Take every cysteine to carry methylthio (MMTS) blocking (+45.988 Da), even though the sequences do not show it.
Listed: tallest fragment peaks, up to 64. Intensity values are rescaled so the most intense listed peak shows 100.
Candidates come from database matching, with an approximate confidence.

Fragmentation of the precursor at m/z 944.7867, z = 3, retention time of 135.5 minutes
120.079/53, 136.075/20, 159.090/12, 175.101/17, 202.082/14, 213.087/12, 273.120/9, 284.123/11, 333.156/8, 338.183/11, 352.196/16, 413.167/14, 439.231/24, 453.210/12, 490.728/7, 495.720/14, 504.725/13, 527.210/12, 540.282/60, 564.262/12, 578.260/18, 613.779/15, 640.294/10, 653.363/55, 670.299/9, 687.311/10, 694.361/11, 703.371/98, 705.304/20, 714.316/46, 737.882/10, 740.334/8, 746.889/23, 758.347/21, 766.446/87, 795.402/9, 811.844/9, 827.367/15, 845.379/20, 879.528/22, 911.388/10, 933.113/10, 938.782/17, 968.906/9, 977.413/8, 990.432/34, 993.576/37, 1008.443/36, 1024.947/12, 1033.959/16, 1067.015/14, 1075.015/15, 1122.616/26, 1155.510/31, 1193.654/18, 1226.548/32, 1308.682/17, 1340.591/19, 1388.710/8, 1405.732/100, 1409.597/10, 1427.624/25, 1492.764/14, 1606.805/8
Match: ESVHSFASYFANSPDAENILLTTYR
P(correct): 0.98
Modifications: none | Formula: C127H186N32O42 | Theoretical neutral mass: 2831.3402 Da | Error: -0.7 ppm | Bonds covered: 19 of 24 | Source protein: Carboxylic ester hydrolase (ACE-1, F6LW93) | Location: 391-415 | Protein's organism: Heligmosomoides polygyrus | Observed mass: 2831.338 Da | Stretches of unproven order: E1-H4, S5-F6, Y24-R25
Labelled peaks: 120.079 -> F immonium, 136.075 -> Y immonium, 202.082 -> internal NS, 213.087 -> internal PD, 273.120 -> internal ANS, 284.123 -> internal PDA, 333.156 -> internal FAN, 338.183 -> y2+, 413.167 -> internal PDAE, 439.231 -> y3+, 453.210 -> b4+, 495.720 -> b9-H2O++, 504.725 -> b9++, 527.210 -> internal PDAEN, 540.282 -> y4+, 578.260 -> b10++, 613.779 -> b11++, 640.294 -> internal PDAENI, 653.363 -> y5+, 687.311 -> b6+, 694.361 -> y12-H2O++, 703.371 -> y12++, 705.304 -> b13-H2O++, 714.316 -> b13++, 737.882 -> y13-H2O++, 740.334 -> b7-H2O+, 746.889 -> y13++, 758.347 -> b7+, 766.446 -> y6+, 795.402 -> y14-NH3++, 811.844 -> b15-NH3++, 827.367 -> b8-H2O+, 845.379 -> b8+, 879.528 -> y7+, 911.388 -> b17-H2O++, 938.782 -> precursor-H2O+++, 968.906 -> b18-NH3++, 977.413 -> b18++, 990.432 -> b9-H2O+, 993.576 -> y8+, 1008.443 -> b9+, 1024.947 -> b19-H2O++, 1033.959 -> b19++, 1122.616 -> y9+, 1155.510 -> b10+, 1193.654 -> y10+, 1226.548 -> b11+, 1308.682 -> y11+, 1340.591 -> b12+, 1388.710 -> y12-NH3+, 1405.732 -> y12+, 1427.624 -> b13+, 1492.764 -> y13+, 1606.805 -> y14+

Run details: Biological source: Heligmosomoides polygyrus bakeri. Proteins were subjected to digestion with trypsin. Instrument | LTQ Orbitrap Elite.